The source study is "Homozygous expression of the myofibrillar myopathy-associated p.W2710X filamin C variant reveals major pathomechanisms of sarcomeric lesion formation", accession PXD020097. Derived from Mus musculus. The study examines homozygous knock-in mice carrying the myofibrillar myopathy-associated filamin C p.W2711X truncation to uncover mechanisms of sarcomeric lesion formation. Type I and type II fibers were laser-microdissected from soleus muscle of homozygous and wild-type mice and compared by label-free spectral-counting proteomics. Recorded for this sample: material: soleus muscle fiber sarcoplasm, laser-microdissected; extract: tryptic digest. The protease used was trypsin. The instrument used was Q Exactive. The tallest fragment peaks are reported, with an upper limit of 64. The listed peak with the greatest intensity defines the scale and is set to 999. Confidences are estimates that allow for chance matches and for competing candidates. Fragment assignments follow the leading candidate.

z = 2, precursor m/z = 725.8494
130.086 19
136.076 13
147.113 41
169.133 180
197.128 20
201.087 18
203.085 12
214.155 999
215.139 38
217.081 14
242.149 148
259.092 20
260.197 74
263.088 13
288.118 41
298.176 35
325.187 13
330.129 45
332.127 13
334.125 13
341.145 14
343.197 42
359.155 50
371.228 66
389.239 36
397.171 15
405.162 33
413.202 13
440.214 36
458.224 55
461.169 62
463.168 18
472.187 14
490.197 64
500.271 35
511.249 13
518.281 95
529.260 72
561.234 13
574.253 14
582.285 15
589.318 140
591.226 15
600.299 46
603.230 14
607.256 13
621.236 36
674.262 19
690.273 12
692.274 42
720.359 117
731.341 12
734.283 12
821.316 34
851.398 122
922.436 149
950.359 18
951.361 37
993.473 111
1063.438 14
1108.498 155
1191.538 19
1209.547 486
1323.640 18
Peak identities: 130.09 [y1-NH3], 147.11 [y1], 197.13 [internal IT-H2O], 201.09 [internal AE], 203.09 [internal AM], 214.16 [a2], 215.14 [internal IT], 217.08 [internal TD], 242.15 [b2], 259.09 [internal EE], 260.20 [y2], 263.09 [internal MM], 288.12 [internal TDA], 325.19 [b3-H2O], 330.13 [internal AEE], 332.13 [internal MAE], 334.13 [internal AMM], 343.20 [b3], 359.16 [internal TDAA], 371.23 [y3-H2O], 389.24 [y3], 405.16 [internal AAMM], 440.21 [b4-H2O], 458.22 [b4], 461.17 [internal MAEE], 463.17 [internal MMAE], 500.27 [y4-H2O], 511.25 [b5-H2O], 518.28 [y4], 529.26 [b5], 582.29 [b6-H2O], 589.32 [y5], 600.30 [b6], 720.36 [y6], 731.34 [b7], 851.40 [y7], 922.44 [y8], 993.47 [y9], 1108.50 [y10], 1191.54 [y11-H2O], 1209.55 [y11]
Candidate: (cam)-AITDAAMMAEELK
Certainty: tentative, 60%